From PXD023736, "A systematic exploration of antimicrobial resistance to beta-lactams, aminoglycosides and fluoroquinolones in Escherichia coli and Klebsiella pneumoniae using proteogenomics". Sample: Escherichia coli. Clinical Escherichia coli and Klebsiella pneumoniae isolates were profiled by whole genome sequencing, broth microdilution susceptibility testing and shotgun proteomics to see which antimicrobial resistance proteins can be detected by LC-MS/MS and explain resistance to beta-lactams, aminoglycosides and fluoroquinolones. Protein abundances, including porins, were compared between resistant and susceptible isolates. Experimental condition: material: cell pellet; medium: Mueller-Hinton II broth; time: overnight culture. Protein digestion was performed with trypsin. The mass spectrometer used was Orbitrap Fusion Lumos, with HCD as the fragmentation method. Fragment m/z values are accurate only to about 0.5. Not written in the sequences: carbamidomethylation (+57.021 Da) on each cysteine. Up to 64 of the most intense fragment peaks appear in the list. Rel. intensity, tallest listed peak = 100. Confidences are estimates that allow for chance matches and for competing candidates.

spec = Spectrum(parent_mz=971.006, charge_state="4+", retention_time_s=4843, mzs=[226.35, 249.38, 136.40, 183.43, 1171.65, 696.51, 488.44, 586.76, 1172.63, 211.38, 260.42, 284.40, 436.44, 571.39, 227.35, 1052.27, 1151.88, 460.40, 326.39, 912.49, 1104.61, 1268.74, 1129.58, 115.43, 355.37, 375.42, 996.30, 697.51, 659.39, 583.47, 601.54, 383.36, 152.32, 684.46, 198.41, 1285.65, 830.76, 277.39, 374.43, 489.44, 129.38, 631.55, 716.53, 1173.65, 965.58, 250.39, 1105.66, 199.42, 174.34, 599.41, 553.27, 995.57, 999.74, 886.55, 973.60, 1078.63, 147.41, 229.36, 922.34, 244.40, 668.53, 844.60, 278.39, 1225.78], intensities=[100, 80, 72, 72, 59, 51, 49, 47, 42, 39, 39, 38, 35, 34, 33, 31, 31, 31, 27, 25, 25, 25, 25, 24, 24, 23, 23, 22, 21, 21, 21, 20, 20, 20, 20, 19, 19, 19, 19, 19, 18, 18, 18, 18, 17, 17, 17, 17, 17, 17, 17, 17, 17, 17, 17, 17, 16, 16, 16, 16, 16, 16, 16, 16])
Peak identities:
* 249.38 = a_2
* 136.40 = imm. Y
* 1171.65 = y_10
* 488.44 = y_4
* 1172.63 = y_10 M+1
* 260.42 = y_2
* 1151.88 = b_20-H2O²⁺
* 1268.74 = y_11-NH3
* 375.42 = y_3
* 659.39 = b_6
* 583.47 = y_5-H2O
* 601.54 = y_5
* 1285.65 = y_11
* 277.39 = b_2
* 489.44 = y_4 M+1
* 716.53 = y_6
* 995.57 = b_9-H2O
* 973.60 = y_8
* 147.41 = y_1
* 844.60 = y_7
Potential peptides:
#1 YIGPEVPKEDLIW[Trp->Kynurenin]QDPLPQPIYNPTEQDIIDLK | 30%